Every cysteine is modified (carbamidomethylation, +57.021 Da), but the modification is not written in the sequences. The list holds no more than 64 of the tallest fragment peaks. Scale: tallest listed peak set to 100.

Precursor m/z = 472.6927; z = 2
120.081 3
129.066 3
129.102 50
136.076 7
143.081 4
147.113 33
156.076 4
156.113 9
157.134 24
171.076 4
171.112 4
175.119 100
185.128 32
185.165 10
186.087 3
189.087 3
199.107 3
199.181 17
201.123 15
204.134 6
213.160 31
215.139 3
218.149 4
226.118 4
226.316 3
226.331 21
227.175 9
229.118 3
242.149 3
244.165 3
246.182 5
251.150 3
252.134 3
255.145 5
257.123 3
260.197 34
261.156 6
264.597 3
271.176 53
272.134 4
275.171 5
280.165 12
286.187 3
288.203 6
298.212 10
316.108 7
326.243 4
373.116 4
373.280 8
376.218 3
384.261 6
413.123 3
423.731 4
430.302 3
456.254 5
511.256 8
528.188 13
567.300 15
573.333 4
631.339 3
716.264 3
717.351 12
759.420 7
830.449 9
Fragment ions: 156.076 [y1]; 201.123 [a2]; 229.118 [b2]; 264.597 [y4^2+]; 316.108 [y2]; 413.123 [y3-H2O]; 528.188 [y4]; 716.264 [y6]
Putative IDs: {"EVSTPDCH": 0.90}
Modifications: only the fixed ones; Elemental formula: C37H57N11O16S; Monoisotopic mass: 943.3705 Da; Explained intensity: 7%; Cleavages seen: 4 of 7; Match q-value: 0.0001; Protein: Myelin-associated glycoprotein (Mag, A6JA35); Species: Rattus norvegicus; Residues the ladder does not order: E1-V2, S3-T4, P5-D6

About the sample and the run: Organism of origin: Rattus norvegicus. For digestion, trypsin was used. Spectra from Orbitrap Exploris 480.